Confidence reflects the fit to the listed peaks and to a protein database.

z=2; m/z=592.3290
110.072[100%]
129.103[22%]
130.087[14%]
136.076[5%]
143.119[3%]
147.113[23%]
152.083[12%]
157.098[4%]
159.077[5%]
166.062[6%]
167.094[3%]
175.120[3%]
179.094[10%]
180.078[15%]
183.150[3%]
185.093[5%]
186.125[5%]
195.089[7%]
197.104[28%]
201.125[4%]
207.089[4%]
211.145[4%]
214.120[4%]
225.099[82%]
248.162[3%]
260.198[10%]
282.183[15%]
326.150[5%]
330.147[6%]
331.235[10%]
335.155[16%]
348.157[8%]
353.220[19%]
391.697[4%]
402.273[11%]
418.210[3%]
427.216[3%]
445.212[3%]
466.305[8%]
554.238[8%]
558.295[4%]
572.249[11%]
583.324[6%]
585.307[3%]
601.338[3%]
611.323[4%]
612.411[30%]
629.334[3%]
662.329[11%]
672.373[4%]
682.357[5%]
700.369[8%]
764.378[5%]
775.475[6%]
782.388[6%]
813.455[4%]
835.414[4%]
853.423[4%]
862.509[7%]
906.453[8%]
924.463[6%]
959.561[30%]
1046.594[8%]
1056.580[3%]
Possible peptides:
- HSPSYPLAALK [secure]
Modifications: none | Chemical formula: C55H86N14O15 | Monoisotopic mass: 1182.6397 Da | Share of listed intensity explained: 82% | Bonds covered: 10 of 10 | Protein's organism: Homo sapiens | Neutral mass: 1182.643 Da | Order not shown by the fragments: none
Peak labels:
  147.113 y1
  260.198 y2
  331.235 y3
  402.273 y4
  612.411 y6
  775.475 y7
  862.509 y8
  959.561 y9
  1046.594 y10
  225.099 b2
  572.249 b5
  335.155 b6²⁺
  782.388 b7
  391.697 b7²⁺
  853.423 b8
  427.216 b8²⁺
  924.463 b9
  129.103 y1-H2O
  130.087 y1-NH3
  207.089 b2-H2O
  554.238 b5-H2O
  326.150 b6-H2O²⁺
  764.378 b7-H2O
  835.414 b8-H2O
  418.210 b8-H2O²⁺
  906.453 b9-H2O
  197.104 a2
  583.324 precursor-H2O²⁺
  157.098 internal-SP-CO
  183.150 internal-PL-CO
  185.093 internal-SP
  211.145 internal-PL
  282.183 internal-PLA
  330.147 internal-PSY-H2O
  348.157 internal-PSY
  353.220 internal-PLAA
  445.212 internal-PSYP
  466.305 internal-PLAAL
  558.295 internal-PSYPL
  629.334 internal-PSYPLA
  110.072 immonium H
  136.076 immonium Y

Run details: This sample is of Homo sapiens origin. Conditions of this sample: clinical group: histologically normal; time: adult; material: heart; extract: basic reversed-phase peptide fractionation; method: basic reversed-phase fractionation, LTQ Orbitrap Velos; fraction: 25. These are HCD spectra.